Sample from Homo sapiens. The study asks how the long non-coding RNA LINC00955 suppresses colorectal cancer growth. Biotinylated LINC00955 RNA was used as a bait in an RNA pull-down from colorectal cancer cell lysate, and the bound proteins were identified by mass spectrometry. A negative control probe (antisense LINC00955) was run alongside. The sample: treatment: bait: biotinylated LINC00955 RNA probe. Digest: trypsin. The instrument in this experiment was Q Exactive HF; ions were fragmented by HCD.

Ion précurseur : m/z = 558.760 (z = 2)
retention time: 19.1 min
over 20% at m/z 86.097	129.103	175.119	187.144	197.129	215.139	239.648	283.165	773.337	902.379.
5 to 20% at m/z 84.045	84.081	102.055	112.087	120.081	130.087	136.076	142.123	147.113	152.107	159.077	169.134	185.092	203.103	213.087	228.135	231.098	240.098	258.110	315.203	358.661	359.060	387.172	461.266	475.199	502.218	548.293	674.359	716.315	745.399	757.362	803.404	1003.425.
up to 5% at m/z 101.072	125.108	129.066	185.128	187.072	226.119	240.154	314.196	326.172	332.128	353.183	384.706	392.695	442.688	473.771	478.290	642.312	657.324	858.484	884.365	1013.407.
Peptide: LTEGC(triox)SFRR 90%
Modified residues: trioxidation on C5
Molecular formula: C44H73N15O17S
Calculated mass: 1115.5030 Da
Explained intensity: 66%
Bonds covered: 7 of 8
Residues whose order the peaks leave open: F7-R8
Identified fragments: 86.097 (imm. L/I); 773.337 (y(6)); 902.379 (y(7)); 175.119 (y(1)); 187.144 (a(2)); 283.165 (y(4)(2+)); 197.129 (b(2)-H2O); 215.139 (b(2)); 1003.425 (y(8)); 203.103 (int. TE-CO); 716.315 (y(5)); 102.055 (imm. E); 231.098 (int. TE); 112.087 (imm. R-NH3); 358.661 (y(5)(2+)); 84.045 (imm. E-H2O); 461.266 (y(3)-NH3); 548.293 (y(4)-NH3); 120.081 (imm. F); 502.218 (y(8)(2+)); 387.172 (y(6)(2+)); 213.087 (int. TE-H2O); 159.077 (int. EG-CO); 884.365 (y(7)-H2O); 187.072 (int. EG); 326.172 (b(3)-H2O); 478.290 (y(3)); 314.196 (y(2)-NH3); 442.688 (y(7)-H2O(2+))